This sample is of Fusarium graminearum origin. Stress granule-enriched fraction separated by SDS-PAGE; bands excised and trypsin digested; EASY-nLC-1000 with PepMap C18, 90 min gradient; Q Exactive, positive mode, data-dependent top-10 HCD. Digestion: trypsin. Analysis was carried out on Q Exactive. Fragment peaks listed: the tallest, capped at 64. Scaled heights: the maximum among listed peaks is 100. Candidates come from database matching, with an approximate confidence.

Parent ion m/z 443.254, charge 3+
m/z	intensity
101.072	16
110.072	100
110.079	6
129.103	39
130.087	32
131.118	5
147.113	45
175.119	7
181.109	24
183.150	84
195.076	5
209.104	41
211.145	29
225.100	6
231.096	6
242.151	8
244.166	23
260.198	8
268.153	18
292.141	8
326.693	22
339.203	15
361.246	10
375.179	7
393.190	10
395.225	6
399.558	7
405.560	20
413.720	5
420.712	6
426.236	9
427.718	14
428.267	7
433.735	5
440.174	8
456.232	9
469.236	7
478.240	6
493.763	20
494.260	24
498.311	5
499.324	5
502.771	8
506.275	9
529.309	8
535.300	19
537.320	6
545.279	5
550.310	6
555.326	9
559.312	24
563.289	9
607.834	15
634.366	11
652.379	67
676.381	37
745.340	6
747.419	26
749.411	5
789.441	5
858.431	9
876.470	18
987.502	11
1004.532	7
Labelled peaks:
y1: 147.113
y2: 260.198
y3: 361.246
y4: 498.311
y5: 555.326
y6: 652.379
y6^2: 326.693
y7: 789.441
y7^2: 395.225
y8: 876.470
y9: 1004.532
y9^2: 502.771
y10^2: 559.312
y11^2: 607.834
y11^3: 405.560
b2: 211.145
b6: 676.381
y1-H2O: 129.103
y1-NH3: 130.087
y5-H2O: 537.320
y6-H2O: 634.366
y9-NH3: 987.502
y9-H2O^2: 493.763
y9-NH3^2: 494.260
y10-H2O^2: 550.310
a2: 183.150
internal SH: 225.100
internal IQ: 242.151
internal HPG: 292.141
internal PIQ: 339.203
internal PGHT: 393.190
internal PIQS: 426.236
internal PGHTI: 506.275
immonium Q: 101.072
immonium H: 110.072
Top candidate: LPIQSHPGHTIK [99%]
Formula: C60H98N18O16 | Monoisotopic mass: 1326.7408 Da | Matched intensity: 71% | Backbone bonds with an ion: 11 of 11 | Species: Gibberella zeae | Neutral mass: 1326.740 Da